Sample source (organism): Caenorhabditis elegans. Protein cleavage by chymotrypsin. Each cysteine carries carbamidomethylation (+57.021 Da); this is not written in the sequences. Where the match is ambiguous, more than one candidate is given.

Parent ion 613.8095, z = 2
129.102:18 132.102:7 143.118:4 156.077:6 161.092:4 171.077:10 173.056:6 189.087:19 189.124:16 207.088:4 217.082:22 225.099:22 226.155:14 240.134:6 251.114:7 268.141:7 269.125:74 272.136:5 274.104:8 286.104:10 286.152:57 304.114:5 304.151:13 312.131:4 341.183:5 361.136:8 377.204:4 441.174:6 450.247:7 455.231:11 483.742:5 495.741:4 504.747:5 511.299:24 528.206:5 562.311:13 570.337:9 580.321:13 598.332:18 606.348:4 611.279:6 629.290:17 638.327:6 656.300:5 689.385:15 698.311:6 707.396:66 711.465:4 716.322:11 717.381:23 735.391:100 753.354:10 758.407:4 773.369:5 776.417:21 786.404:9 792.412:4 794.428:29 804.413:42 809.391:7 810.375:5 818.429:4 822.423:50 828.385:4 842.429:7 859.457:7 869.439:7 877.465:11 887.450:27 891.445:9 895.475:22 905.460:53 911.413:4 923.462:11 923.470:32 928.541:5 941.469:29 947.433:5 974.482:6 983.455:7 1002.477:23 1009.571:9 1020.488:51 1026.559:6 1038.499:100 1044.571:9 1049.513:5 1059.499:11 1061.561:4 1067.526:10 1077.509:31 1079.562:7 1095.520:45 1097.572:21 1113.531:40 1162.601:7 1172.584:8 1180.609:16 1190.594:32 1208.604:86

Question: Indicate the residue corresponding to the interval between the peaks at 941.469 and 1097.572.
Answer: It works out to 156.103, which fits arginine (R) (residue mass 156.101).

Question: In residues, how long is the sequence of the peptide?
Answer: Residue count: 11.

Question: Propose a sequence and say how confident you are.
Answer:
#1 ERPKSHSTDGL - 0.99

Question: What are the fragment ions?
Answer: [(132.102, "y1"), (161.092, "internal ST-CO"), (171.077, "internal ST-H2O"), (173.056, "internal DG"), (189.087, "internal ST"), (189.124, "y2"), (207.088, "internal SH-H2O"), (217.082, "internal TD"), (225.099, "internal SH"), (226.155, "internal PK"), (268.141, "b2-H2O"), (269.125, "b2-NH3"), (274.104, "internal TDG"), (286.104, "internal STD-H2O"), (286.152, "b2"), (304.114, "internal STD"), (304.151, "y3"), (312.131, "internal SHS"), (361.136, "internal STDG"), (441.174, "internal HSTD"), (450.247, "internal PKSH"), (511.299, "b4"), (570.337, "a5"), (580.321, "b5-H2O"), (598.332, "b5"), (611.279, "y6-H2O"), (629.290, "y6"), (638.327, "internal PKSHST"), (698.311, "y7-H2O"), (707.396, "a6"), (716.322, "y7"), (717.381, "b6-H2O"), (735.391, "b6"), (794.428, "a7"), (804.413, "b7-H2O"), (822.423, "b7"), (895.475, "a8"), (905.460, "b8-H2O"), (923.462, "y9-H2O"), (923.470, "b8"), (941.469, "y9"), (1020.488, "b9-H2O"), (1038.499, "b9"), (1067.526, "a10"), (1077.509, "b10-H2O"), (1079.562, "y10-H2O"), (1095.520, "b10"), (1097.572, "y10")]

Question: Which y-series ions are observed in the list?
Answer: y1, y2, y3, y6, y7, y9 and y10.

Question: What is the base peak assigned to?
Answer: The m/z 1038.499 peak is b9, meaning the first 9 residues (ERPKSHSTD), charge 1+.

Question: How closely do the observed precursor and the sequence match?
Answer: The calculated m/z is 613.8098, so the error is -0.5 ppm.